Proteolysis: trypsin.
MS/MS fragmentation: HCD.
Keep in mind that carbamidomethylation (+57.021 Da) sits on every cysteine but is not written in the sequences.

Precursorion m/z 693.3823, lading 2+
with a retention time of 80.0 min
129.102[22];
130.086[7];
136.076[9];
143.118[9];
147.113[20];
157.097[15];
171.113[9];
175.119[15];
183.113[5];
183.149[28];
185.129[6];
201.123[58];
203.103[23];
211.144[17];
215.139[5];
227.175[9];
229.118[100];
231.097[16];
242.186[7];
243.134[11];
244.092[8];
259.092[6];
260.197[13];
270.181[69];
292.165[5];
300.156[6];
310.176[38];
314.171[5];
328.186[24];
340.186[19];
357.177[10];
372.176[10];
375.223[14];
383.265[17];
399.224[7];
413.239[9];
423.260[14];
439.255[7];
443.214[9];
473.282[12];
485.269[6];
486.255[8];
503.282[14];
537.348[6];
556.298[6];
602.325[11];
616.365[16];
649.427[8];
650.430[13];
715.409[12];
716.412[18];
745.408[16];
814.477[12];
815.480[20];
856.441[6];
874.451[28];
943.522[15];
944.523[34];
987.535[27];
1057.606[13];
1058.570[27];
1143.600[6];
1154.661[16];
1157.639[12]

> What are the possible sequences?
VQ[+0.9840]VALEELQDLK, 0.99

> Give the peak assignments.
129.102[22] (y1-H2O);
130.086[7] (y1-NH3);
136.076[9] (unknown);
143.118[9] (internal-VA-CO);
147.113[20] (y1);
157.097[15] (unknown);
171.113[9] (internal-VA);
175.119[15] (unknown);
183.113[5] (unknown);
183.149[28] (unknown);
185.129[6] (internal-AL);
201.123[58] (a2);
203.103[23] (unknown);
211.144[17] (unknown);
215.139[5] (internal-LE-CO);
227.175[9] (unknown);
229.118[100] (b2);
231.097[16] (internal-EE-CO);
242.186[7] (y2-H2O);
243.134[11] (internal-LE);
244.092[8] (internal-QD);
259.092[6] (internal-EE);
260.197[13] (y2);
270.181[69] (unknown);
292.165[5] (unknown);
300.156[6] (internal-Q[+0.9840]VA);
310.176[38] (b3-H2O);
314.171[5] (internal-ALE);
328.186[24] (b3);
340.186[19] (unknown);
357.177[10] (internal-LQD);
372.176[10] (internal-LEE);
375.223[14] (y3);
383.265[17] (unknown);
399.224[7] (b4);
413.239[9] (internal-Q[+0.9840]VAL);
423.260[14] (unknown);
439.255[7] (unknown);
443.214[9] (internal-ALEE);
473.282[12] (unknown);
485.269[6] (y4-H2O);
486.255[8] (y4-NH3);
503.282[14] (y4);
537.348[6] (unknown);
556.298[6] (unknown);
602.325[11] (unknown);
616.365[16] (y5);
649.427[8] (unknown);
650.430[13] (unknown);
715.409[12] (unknown);
716.412[18] (unknown);
745.408[16] (y6);
814.477[12] (unknown);
815.480[20] (unknown);
856.441[6] (y7-H2O);
874.451[28] (y7);
943.522[15] (unknown);
944.523[34] (unknown);
987.535[27] (y8);
1057.606[13] (unknown);
1058.570[27] (y9);
1143.600[6] (unknown);
1154.661[16] (unknown);
1157.639[12] (y10)

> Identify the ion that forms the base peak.
mz=229.118; ion=b2; description=the first 2 residues (VQ), charge 1+